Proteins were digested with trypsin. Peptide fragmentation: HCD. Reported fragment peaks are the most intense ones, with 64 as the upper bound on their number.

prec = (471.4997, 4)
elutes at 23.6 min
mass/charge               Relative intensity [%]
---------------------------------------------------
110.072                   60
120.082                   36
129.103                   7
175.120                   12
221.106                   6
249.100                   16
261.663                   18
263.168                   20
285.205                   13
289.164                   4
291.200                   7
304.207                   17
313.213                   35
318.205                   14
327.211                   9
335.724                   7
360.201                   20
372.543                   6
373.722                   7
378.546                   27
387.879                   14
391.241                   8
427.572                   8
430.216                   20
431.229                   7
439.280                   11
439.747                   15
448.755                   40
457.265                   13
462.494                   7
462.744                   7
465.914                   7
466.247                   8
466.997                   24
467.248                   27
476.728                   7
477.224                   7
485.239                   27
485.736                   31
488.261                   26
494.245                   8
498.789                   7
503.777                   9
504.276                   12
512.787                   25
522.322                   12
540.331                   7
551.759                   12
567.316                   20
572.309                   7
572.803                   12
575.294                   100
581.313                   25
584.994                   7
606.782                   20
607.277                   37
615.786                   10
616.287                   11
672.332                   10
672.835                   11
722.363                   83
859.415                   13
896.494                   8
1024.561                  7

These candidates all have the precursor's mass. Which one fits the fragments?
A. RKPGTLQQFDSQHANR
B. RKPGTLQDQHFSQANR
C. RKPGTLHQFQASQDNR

Candidate B: RKPGTLQDQHFSQANR. b and y ions with a match: 11 for A, 23 for B and 8 for C.

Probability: 0.99
Assignments:
ion	m/z
imm. H	110.072
imm. F	120.082
y1+	175.120
b5-H2O++	261.663
b2+	285.205
y2+	289.164
b6-H2O++	318.205
b6++	327.211
y3+	360.201
b10+++	387.879
b7++	391.241
y7++	430.216
b4+	439.280
b8-H2O++	439.747
b8++	448.755
b12+++	465.914
b12+++ isotope	466.247
precursor-H2O++++	466.997
precursor-NH3++++	467.248
y8-H2O++	485.239
y8-NH3++	485.736
y4+	488.261
y8++	494.245
b9-H2O++	503.777
b9-NH3++	504.276
b9++	512.787
b5-H2O+	522.322
b5+	540.331
y9++	551.759
b10-H2O++	572.309
b10-NH3++	572.803
y5+	575.294
b10++	581.313
y10-H2O++	606.782
y10-NH3++	607.277
y10++	615.786
y10++ isotope	616.287
y11++	672.332
y11++ isotope	672.835
y6+	722.363
b8+	896.494
b9+	1024.561